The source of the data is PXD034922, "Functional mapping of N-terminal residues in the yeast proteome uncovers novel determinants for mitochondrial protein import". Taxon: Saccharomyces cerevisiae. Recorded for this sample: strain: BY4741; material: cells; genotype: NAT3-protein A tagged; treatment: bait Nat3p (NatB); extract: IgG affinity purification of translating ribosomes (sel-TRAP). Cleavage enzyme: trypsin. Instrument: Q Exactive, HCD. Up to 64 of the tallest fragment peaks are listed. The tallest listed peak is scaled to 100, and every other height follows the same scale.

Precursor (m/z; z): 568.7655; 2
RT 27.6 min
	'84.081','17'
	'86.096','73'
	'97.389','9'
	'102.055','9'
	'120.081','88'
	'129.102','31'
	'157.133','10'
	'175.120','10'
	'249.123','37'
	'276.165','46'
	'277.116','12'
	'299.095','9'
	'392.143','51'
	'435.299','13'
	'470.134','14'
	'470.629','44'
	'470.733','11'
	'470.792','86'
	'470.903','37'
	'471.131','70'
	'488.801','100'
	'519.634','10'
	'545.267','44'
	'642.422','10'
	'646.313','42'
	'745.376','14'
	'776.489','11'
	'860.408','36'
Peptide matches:
1. FEDVTGPDTR	0.99
Precursor mass error: +1.7 ppm | Cleavages seen: 6 of 9 | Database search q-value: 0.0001 | Protein match: Pre-mRNA-splicing factor ATP-dependent RNA helicase PRP22 (PRP22, P24384) | Protein's organism: Saccharomyces cerevisiae | Stretches of unproven order: F1-E2, G6-D8
Matched peaks:
	'84.081','17' [?]
	'86.096','73' [?]
	'97.389','9' [?]
	'102.055','9' [immonium E]
	'120.081','88' [immonium F]
	'129.102','31' [?]
	'157.133','10' [?]
	'175.120','10' [y(1)]
	'249.123','37' [a(2)]
	'276.165','46' [y(2)]
	'277.116','12' [b(2)]
	'299.095','9' [?]
	'392.143','51' [b(3)]
	'435.299','13' [?]
	'470.134','14' [?]
	'470.629','44' [?]
	'470.733','11' [?]
	'470.792','86' [?]
	'470.903','37' [?]
	'471.131','70' [?]
	'488.801','100' [?]
	'519.634','10' [?]
	'545.267','44' [y(5)]
	'642.422','10' [?]
	'646.313','42' [y(6)]
	'745.376','14' [y(7)]
	'776.489','11' [?]
	'860.408','36' [y(8)]